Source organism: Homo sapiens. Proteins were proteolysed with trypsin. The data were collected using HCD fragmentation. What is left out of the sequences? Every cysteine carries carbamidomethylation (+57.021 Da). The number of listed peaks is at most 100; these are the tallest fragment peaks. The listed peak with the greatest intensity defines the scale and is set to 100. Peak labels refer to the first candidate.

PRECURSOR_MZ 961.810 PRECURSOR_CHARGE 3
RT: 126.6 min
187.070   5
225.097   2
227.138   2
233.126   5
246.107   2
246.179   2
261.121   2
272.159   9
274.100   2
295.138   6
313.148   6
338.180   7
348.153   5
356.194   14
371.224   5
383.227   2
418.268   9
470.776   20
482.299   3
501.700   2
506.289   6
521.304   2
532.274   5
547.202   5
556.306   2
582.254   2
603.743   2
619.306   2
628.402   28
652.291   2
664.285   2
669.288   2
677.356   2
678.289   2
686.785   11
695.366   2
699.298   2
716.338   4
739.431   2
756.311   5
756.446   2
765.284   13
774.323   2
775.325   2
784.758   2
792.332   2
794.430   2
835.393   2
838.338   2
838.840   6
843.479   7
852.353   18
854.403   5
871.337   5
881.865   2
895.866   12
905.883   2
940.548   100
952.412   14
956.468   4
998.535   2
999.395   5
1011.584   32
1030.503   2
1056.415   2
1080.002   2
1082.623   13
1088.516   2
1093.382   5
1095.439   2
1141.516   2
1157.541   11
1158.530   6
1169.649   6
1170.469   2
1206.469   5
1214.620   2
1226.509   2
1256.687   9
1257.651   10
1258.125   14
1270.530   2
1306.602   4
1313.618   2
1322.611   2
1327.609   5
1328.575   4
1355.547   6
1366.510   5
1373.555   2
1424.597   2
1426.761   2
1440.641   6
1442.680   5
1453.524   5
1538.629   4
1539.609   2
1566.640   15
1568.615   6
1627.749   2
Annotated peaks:
m/z 246.179: y2 +VK
m/z 418.268: y4 +TA
m/z 628.402: y6 +PI
m/z 843.479: y8 +SQ
m/z 940.548: y9 +P
m/z 470.776: y9(2+)
m/z 1011.584: y10 +A
m/z 506.289: y10(2+)
m/z 1082.623: y11 +A
m/z 1169.649: y12 +S
m/z 1256.687: y13 +S
m/z 272.159: b3 +SAL
m/z 532.274: b5 +PY
m/z 619.306: b6 +S
m/z 1440.641: b14
m/z 739.431: y7-NH3
m/z 835.393: b8-H2O
m/z 187.070: internal-GE
m/z 233.126: internal-PY-CO
m/z 246.107: internal-SSA
m/z 261.121: internal-PY
m/z 274.100: internal-GES
m/z 295.138: internal-PSQ-H2O
m/z 313.148: internal-PSQ
m/z 348.153: internal-PYS
m/z 356.194: internal-QGLG
m/z 383.227: internal-PITA
m/z 482.299: internal-PITAV
m/z 582.254: internal-PYSSF
m/z 669.288: internal-PYSSFS
Suggested sequence: SALPYSSFSSDQGLGESSAAPSQPITAVK isolated at M+1
Estimated probability: 0.85
Chemical formula: C125H196N32O46; Theoretical neutral mass: 2881.3981 Da; Matched intensity: 51%; Bond coverage: 13 of 28; From protein: YLP motif-containing protein 1 (YLPM1, P49750); Position in protein: 707-735; Measured neutral mass: 2882.408 Da (M+1 peak)